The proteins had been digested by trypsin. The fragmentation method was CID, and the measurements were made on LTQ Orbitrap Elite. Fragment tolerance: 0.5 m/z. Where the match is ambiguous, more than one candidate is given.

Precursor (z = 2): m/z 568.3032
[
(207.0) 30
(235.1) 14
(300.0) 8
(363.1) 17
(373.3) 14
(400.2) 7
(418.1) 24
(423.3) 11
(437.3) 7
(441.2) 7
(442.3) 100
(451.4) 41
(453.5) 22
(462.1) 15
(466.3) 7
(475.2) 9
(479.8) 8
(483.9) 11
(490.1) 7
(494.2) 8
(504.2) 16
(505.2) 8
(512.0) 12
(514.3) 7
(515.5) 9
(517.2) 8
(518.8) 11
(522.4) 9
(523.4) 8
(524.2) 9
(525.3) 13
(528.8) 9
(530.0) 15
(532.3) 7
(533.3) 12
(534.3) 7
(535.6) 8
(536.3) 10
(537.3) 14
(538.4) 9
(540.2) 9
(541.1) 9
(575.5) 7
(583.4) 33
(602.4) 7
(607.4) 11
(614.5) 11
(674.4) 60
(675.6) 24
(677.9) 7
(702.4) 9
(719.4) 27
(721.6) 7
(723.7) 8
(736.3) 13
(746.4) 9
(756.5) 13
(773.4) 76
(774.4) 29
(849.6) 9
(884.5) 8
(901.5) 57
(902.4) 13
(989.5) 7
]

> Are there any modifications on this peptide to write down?
No modifications to list.

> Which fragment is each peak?
y3 +IIK at 373.3 | y6 +DGE at 674.4 | y7 +V at 773.4 | y8 +Q at 901.5 | y8²⁺ at 451.4 | b2 +SF at 235.1 | b3 +Q at 363.1 | b4 +V at 462.1 | b9 at 989.5 | y8-NH3 at 884.5 | y8-H2O²⁺ at 442.3 | a2 at 207.0 | y7+i at 774.4 | y8+i at 902.4

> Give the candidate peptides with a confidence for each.
SFQVDGEIIK
Chance of being right: 98%

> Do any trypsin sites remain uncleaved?
No missed sites.

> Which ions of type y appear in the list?
y3, y6, y7 and y8.